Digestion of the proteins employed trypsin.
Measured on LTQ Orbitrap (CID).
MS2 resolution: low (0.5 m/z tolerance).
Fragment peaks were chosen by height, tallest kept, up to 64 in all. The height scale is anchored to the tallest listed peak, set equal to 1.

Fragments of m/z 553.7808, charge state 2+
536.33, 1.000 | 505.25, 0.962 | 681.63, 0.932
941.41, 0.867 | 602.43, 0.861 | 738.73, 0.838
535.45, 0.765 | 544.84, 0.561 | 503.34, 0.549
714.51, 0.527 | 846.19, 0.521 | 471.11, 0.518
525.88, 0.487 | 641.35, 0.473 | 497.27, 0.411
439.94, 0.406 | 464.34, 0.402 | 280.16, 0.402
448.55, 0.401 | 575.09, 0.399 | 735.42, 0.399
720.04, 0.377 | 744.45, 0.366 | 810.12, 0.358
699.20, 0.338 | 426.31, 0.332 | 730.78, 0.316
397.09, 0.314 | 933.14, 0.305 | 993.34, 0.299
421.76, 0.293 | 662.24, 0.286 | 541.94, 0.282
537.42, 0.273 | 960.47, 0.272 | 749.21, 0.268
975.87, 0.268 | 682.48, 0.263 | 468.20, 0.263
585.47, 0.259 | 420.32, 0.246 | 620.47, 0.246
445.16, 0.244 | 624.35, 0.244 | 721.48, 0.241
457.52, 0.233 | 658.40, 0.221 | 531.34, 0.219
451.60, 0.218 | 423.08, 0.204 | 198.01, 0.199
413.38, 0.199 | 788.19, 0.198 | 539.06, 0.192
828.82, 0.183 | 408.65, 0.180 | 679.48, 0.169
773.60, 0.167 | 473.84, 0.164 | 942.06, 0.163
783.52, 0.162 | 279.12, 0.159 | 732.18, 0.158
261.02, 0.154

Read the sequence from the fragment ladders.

The 2+ precursor at m/z 553.7808 corresponds to a neutral mass of 1105.547 Da.

Stepping through the y ions from the C-terminus, beginning from water plus a proton (19.018):
y2 279.12: +260.10 = a gap that fits E + M, or F + L/I, or L/I + M(+15.99), or P + Y (order open)
y4 505.25: +226.13 = a gap that fits E + P, or L/I + L/I (order open)
y6 732.18: +226.93 = a gap that fits A + R, or K/Q + V, or L/I + N (order open)
y7 846.19: +114.01 = N
Subtracting the last y ion from MH+: 260.36 = a gap that fits E + M, or F + L/I, or L/I + M(+15.99), or P + Y (order open)

b ions read from the N-terminal end; the starting point is a proton (1.007):
b2 261.02: +260.01 = a gap that fits E + M, or F + L/I, or L/I + M(+15.99), or P + Y (order open)
b4 503.34: +242.32 = a gap that fits E + L/I, or K/Q + N (order open)
b5 602.43: +99.09 = V
b6 699.20: +96.77 = P
b8 941.41: +242.21 = a gap that fits E + L/I, or K/Q + N (order open)
Last b ion to MH+ minus water: 147.13 = F

Between the cleavages of b 503.34 and y 732.18, by the precursor mass: 127.96 = K/Q
Between the cleavages of b 699.20 and y 279.12, by the precursor mass: 129.24 = E
Between the cleavages of b 941.41 and y 279.12, by the precursor mass: 112.97 = L/I

So far the sequence reads <260.01>N(K/Q)VPELF, with masses in place of the unread parts. Leu and Ile weigh the same, so both are written L.

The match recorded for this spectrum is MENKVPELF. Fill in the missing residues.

The gap of 260.01 is ME, calculated 260.083.
Total: 1105.548 Da calculated, 1105.547 Da from the precursor.

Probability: 99%
Explained peaks:
279.12 y2+
505.25 y4+
732.18 y6+
846.19 y7+
261.02 b2+
503.34 b4+
602.43 b5+
699.20 b6+
941.41 b8+
544.84 precursor-H2O++